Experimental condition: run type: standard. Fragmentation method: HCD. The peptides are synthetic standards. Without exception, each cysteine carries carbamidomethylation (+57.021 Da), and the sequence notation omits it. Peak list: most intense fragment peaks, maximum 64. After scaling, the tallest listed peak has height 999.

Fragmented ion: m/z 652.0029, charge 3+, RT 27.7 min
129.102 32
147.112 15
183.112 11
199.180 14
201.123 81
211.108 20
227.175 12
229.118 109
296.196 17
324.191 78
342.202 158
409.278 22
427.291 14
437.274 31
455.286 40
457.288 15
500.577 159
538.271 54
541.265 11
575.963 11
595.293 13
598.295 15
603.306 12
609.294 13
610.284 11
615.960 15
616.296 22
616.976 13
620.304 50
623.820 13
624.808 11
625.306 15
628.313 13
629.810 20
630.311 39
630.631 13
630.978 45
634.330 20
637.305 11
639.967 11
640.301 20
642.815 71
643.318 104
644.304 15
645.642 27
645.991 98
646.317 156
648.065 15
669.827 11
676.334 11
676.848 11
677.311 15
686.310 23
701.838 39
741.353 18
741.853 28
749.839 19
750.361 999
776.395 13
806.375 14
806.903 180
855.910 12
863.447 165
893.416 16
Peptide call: EVILPYSAAHCQGAPGRK (confidence 0.90)
Modified residues: only the fixed ones; Molecular formula: C85H136N26O25S; Calculated monoisotopic mass: 1952.9891 Da; Precursor mass error: -1.1 ppm; Precursor neutral mass: 1952.987 Da
Matched peaks:
129.102: y1-H2O
147.112: y1
199.180: int IL-CO
201.123: a2
211.108: b2-H2O
227.175: int IL
229.118: b2
324.191: b3-H2O
342.202: b3
427.291: a4
437.274: b4-H2O
455.286: b4
457.288: y4
538.271: y15³⁺
541.265: y10²⁺
575.963: y16³⁺
620.304: y12²⁺
701.838: y13²⁺
741.353: y14-H2O²⁺
741.853: y14-NH3²⁺
750.361: y14²⁺
806.903: y15²⁺
863.447: y16²⁺